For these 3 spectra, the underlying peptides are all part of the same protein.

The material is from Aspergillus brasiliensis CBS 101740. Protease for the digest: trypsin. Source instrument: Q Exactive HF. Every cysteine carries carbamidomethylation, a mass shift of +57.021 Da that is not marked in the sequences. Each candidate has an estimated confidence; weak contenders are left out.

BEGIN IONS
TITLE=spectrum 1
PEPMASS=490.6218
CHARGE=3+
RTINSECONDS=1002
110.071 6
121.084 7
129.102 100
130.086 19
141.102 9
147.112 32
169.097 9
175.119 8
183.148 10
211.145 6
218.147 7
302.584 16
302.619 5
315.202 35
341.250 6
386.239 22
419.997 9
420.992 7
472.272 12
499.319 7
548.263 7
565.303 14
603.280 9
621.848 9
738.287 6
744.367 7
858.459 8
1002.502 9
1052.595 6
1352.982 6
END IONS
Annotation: 129.102: y1-H2O; 130.086: y1-NH3; 141.102: internal AP-CO; 147.112: y1; 169.097: internal AP; 211.145: b2-NH3; 218.147: y2; 315.202: y3; 341.250: b3; 386.239: y4; 499.319: y5; 565.303: y11^2; 621.848: y12^2; 858.459: b8
Leading candidate: KVIKDCGGLIAPAK (prob. 99%)

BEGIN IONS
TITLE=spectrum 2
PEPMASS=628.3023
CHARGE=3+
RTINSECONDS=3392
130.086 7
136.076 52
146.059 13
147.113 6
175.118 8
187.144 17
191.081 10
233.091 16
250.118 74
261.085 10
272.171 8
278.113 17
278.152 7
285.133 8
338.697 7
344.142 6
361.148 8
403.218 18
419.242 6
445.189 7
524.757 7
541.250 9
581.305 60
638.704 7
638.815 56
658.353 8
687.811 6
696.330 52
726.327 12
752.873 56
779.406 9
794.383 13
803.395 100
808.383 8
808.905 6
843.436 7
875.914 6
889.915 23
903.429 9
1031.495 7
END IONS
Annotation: 136.076: immonium Y; 175.118: y1; 250.118: a2; 261.085: b2-NH3; 272.171: y2; 278.113: b2; 338.697: y5^2; 344.142: internal LDD; 361.148: b3-H2O; 403.218: y6^2; 419.242: y3; 445.189: internal TLDD; 524.757: y8^2; 581.305: y9^2; 638.815: y10^2; 687.811: y11-NH3^2; 696.330: y11^2; 752.873: y12^2; 794.383: y13-H2O^2; 803.395: y13^2; 875.914: y14-H2O^2; 903.429: y7-NH3; 1031.495: y8-NH3
Leading candidate: NYTLDDLQDETRFPR (prob. 99%)

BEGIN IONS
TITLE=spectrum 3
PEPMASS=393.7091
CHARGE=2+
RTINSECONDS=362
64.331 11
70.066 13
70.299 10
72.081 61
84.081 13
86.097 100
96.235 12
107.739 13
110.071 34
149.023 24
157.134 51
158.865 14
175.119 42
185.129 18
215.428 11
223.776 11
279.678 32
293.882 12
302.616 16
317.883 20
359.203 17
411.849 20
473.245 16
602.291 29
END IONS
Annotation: 70.066: immonium P; 86.097: immonium L/I; 157.134: a2; 175.119: y1; 185.129: b2; 359.203: y3; 473.245: y4; 602.291: y5
Leading candidate: AIENPSR (prob. 95%)

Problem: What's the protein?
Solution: Oxidoreductase molybdopterin-binding domain-containing protein (ASPBRDRAFT_173972, A0A1L9UNY7).

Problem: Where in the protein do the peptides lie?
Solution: NYTLDDLQDETRFPR (215-229), KVIKDCGGLIAPAK (279-292), AIENPSR (365-371).

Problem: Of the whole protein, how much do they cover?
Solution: covered=36; length=573 residues; coverage=6%